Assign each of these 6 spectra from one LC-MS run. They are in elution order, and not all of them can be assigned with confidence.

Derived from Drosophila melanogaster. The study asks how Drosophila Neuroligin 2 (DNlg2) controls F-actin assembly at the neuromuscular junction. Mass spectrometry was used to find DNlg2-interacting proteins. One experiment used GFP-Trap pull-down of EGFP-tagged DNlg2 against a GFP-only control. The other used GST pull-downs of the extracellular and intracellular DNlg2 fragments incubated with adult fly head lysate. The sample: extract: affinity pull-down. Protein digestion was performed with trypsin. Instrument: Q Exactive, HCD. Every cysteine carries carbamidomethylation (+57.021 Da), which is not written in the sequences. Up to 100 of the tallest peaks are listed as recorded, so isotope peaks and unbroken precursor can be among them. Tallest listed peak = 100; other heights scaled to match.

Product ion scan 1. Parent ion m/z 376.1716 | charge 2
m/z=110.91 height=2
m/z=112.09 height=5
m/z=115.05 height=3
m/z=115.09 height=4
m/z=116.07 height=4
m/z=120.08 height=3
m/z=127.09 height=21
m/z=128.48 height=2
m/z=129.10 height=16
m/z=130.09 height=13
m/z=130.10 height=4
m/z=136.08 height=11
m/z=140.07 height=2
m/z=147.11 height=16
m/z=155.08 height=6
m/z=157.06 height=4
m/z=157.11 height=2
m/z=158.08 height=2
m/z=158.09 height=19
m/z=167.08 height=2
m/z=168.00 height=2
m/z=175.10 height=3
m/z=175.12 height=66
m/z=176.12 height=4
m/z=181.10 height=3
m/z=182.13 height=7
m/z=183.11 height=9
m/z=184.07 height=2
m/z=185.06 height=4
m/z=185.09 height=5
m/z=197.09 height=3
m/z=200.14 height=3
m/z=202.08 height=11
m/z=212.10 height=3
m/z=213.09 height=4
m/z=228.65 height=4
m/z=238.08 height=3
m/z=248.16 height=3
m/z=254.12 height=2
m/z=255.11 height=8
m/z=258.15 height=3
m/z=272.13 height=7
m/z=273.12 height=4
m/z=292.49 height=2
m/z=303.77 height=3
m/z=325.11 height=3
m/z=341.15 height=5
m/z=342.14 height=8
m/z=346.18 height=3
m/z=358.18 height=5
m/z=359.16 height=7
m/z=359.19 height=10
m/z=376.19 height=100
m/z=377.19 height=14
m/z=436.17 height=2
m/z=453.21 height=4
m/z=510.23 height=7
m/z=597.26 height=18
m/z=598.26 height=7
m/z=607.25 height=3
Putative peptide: GPSGYDR (confidence 0.55)
Observed mass: 750.329 Da
Peak identities:
- y1, 175.12
- a2, 127.09
- y1-17, 158.09
- y5, 597.26
- imm. Y, 136.08
- y5 isotope, 598.26
- y4, 510.23
- y2-18, 272.13
- b2, 155.08
- internal PS, 185.09
- imm. R-17, 112.09
- y2-17, 273.12
- y1 isotope, 176.12
- y3, 453.21
- internal PS-18, 167.08
- y1-18, 157.11
- y3-17, 436.17

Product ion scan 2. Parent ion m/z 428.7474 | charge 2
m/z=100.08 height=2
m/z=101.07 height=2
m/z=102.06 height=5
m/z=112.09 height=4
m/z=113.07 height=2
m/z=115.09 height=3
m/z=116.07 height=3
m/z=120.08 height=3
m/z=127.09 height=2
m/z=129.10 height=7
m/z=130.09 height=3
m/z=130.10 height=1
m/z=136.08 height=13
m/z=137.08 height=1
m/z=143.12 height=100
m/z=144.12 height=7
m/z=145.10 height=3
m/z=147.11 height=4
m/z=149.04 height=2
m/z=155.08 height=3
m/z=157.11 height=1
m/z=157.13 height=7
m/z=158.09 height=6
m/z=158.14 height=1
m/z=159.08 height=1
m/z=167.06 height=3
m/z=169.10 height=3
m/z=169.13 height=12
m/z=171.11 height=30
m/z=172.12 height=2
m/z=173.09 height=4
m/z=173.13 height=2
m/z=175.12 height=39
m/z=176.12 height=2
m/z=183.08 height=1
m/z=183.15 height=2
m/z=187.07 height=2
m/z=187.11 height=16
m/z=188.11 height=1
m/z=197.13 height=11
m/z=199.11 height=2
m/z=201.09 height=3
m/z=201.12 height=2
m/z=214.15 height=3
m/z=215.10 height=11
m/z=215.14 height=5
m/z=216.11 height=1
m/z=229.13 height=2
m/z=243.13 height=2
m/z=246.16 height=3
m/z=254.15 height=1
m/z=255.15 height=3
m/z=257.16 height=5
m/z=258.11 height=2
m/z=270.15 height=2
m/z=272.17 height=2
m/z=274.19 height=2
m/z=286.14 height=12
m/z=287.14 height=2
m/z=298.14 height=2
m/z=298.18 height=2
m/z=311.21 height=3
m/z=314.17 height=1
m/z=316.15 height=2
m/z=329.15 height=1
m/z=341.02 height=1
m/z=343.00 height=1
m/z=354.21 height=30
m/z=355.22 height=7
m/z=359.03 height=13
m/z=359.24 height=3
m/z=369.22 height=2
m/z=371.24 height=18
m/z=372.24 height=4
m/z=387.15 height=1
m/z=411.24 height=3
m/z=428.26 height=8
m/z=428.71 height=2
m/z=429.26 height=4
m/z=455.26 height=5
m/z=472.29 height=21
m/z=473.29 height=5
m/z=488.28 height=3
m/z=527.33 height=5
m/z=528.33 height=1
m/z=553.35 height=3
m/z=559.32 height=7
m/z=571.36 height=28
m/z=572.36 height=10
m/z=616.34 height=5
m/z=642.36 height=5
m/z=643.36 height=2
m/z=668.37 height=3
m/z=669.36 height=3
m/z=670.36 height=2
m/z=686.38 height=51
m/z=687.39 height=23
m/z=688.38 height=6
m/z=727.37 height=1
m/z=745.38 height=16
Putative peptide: TLEAAVPR (confidence 0.60)
Observed mass: 855.480 Da
Peak identities:
- y1, 175.12
- y3-17, 354.21
- y3, 371.24
- b2-18, 197.13
- y3-17 isotope, 355.22
- y1-17, 158.09
- b2, 215.14
- y6, 642.36
- y5^2+, 257.16
- imm. E, 102.06
- y3 isotope, 372.24
- imm. R-17, 112.09
- y2-17, 255.15
- y2, 272.17
- y1 isotope, 176.12
- y6 isotope, 643.36
- y7-18^2+, 369.22
- y1-18, 157.11
Looks chimeric with: LGEAEIAR [z=2] - b2 171.11, y2 246.16, y3 359.24, y4 488.28, y5 559.32, y7 745.38

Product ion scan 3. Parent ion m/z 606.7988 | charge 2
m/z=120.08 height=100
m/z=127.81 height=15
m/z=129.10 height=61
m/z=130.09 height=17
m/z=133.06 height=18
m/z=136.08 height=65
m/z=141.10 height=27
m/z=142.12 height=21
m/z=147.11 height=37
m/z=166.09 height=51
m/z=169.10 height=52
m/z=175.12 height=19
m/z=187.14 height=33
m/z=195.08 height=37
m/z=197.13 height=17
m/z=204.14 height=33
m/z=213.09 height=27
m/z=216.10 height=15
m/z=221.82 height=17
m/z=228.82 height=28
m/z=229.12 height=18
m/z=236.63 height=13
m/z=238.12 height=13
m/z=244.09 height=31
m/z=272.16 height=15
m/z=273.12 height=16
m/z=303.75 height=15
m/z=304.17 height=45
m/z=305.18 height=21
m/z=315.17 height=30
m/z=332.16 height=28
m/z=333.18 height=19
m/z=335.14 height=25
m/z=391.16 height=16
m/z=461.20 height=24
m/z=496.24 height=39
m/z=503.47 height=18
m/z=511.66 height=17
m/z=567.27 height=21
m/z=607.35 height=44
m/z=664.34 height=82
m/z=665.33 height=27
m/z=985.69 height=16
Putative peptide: ITNGYPAYEGK (confidence 0.95)
Mods: none
Monoisotopic mass: 1211.5823 Da
Backbone bonds with an ion: 6 of 10
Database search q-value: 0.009
Observed mass: 1211.583 Da
Stretches of unproven order: I1-Y5
Peak identities:
- y6, 664.34
- imm. Y, 136.08
- y1-18, 129.10
- y4, 496.24
- y1, 147.11
- y2, 204.14
- a2, 187.14
- y3-18, 315.17
- internal YPA, 332.16
- y6 isotope, 665.33
- internal NGY, 335.14
- internal PAYE, 461.20
- y5, 567.27
- y3, 333.18
- b2-18, 197.13
- y1-17, 130.09
- internal TNG, 273.12

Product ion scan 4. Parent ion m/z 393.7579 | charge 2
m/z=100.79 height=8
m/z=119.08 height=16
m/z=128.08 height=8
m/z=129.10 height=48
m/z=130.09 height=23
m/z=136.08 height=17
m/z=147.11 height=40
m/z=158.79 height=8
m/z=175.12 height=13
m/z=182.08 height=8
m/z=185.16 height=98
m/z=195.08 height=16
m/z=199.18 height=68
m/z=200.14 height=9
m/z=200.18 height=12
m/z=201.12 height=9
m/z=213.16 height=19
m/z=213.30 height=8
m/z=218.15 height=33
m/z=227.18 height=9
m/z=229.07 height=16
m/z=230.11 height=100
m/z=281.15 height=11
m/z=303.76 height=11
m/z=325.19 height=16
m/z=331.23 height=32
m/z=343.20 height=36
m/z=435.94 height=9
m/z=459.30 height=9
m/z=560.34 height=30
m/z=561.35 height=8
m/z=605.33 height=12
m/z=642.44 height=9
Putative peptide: LITQLAK (confidence 0.95)
Mods: none
Monoisotopic mass: 785.5011 Da
Backbone bonds with an ion: 5 of 6
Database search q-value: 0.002
Observed mass: 785.501 Da
Stretches of unproven order: none
Peak identities:
- a2, 199.18
- y1-18, 129.10
- y1, 147.11
- internal ITQ, 343.20
- y2, 218.15
- y3, 331.23
- y5, 560.34
- y1-17, 130.09
- internal ITQ-18, 325.19
- a2 isotope, 200.18
- y4, 459.30
- y2-18, 200.14
- y2-17, 201.12
- b2, 227.18
- y5 isotope, 561.35

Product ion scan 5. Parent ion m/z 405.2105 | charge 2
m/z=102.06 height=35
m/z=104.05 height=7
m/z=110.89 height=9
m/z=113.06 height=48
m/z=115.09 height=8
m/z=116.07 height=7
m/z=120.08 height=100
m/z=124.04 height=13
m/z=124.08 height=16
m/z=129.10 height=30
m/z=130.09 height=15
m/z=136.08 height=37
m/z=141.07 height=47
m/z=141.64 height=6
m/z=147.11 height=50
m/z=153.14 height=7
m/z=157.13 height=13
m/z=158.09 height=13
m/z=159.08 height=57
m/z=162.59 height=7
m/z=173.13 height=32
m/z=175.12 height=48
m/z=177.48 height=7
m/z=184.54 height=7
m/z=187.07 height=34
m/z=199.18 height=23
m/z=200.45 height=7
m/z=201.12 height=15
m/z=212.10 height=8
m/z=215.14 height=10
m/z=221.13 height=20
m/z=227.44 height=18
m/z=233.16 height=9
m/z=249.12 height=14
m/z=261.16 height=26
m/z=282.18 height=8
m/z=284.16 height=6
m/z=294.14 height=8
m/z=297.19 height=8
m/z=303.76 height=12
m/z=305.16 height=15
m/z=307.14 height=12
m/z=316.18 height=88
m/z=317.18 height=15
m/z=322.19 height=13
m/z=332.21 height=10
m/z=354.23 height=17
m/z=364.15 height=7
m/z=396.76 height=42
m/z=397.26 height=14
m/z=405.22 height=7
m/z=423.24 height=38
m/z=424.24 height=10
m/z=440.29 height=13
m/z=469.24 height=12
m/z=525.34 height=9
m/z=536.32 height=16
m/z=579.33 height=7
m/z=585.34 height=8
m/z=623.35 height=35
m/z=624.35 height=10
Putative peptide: GESITFR (confidence 0.90)
Mods: none
Monoisotopic mass: 808.4079 Da
Backbone bonds with an ion: 5 of 6
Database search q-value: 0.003
Observed mass: 808.406 Da
Stretches of unproven order: G1-E2
Peak identities:
- imm. F, 120.08
- a2, 159.08
- y1, 175.12
- y3, 423.24
- y5, 623.35
- imm. E, 102.06
- b2, 187.07
- y4, 536.32
- y2-17, 305.16
- y1-17, 158.09
- y2, 322.19
- y3 isotope, 424.24
- y5 isotope, 624.35
- y3-18, 405.22

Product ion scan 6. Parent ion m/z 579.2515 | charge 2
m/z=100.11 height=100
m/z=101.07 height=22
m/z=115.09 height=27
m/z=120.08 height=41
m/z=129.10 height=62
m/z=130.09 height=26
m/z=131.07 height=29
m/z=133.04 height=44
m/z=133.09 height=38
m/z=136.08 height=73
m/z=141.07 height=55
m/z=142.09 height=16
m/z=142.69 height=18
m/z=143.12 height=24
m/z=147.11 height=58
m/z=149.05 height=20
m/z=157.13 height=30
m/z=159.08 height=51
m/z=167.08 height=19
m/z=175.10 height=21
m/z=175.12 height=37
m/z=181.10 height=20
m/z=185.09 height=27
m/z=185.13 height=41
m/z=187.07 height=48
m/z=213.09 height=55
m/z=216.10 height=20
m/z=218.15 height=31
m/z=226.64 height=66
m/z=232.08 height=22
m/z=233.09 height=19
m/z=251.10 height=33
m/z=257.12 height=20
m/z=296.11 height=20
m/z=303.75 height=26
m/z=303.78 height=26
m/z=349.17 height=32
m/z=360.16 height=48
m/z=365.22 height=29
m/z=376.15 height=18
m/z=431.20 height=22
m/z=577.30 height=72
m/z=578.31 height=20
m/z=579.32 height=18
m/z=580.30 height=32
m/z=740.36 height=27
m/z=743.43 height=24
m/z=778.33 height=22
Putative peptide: ADACYPDFAK (confidence 0.95)
Mods: only the fixed ones
Monoisotopic mass: 1156.4859 Da
Backbone bonds with an ion: 5 of 9
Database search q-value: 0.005
Observed mass: 1156.488 Da
Stretches of unproven order: A1-D2, A3-C4, P6-F8
Peak identities:
- imm. Y, 136.08
- y5, 577.30
- y1-18, 129.10
- y1, 147.11
- a2, 159.08
- b2, 187.07
- internal PDF, 360.16
- imm. C(cam), 133.04
- imm. F, 120.08
- y2, 218.15
- y6, 740.36
- y1-17, 130.09
- internal PDFA, 431.20
- y5 isotope, 578.31
- internal YPD, 376.15